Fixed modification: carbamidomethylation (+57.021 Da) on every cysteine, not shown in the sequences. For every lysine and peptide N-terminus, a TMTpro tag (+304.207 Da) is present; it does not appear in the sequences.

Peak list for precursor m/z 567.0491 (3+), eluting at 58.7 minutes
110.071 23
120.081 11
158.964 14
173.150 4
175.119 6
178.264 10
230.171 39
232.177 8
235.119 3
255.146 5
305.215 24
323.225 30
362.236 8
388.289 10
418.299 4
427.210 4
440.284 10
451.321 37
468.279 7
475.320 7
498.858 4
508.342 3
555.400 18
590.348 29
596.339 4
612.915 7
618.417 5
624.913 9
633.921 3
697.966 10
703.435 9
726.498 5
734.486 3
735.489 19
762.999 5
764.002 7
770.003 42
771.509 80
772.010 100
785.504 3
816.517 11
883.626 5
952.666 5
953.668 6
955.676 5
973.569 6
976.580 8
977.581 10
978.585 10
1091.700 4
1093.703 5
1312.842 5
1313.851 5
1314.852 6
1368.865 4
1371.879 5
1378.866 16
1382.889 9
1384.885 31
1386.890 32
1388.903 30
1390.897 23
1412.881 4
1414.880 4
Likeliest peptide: GIDLLKK [almost certain]
Mods: only the fixed ones; Molecular formula: C60[13C]21H142N12[15N]6O19; Theoretical neutral mass: 1698.1225 Da; Mass error: +1.7 ppm; Intensity explained: 19%; Observed mass: 1698.125 Da
Assigned peaks: 451.321 = y1; 883.626 = y2; 498.858 = y3^2; 555.400 = y4^2; 612.915 = y5^2; 362.236 = b1; 475.320 = b2; 590.348 = b3; 703.435 = b4; 816.517 = b5; 624.913 = b6^2; 305.215 = cleaved tag

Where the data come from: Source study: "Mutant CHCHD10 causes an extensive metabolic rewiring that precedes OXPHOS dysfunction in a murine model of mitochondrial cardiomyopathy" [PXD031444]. Sample: Mus musculus. Experimental condition: material: heart. The digesting enzyme was trypsin. MS instrument: Orbitrap Fusion Lumos | fragmentation: HCD.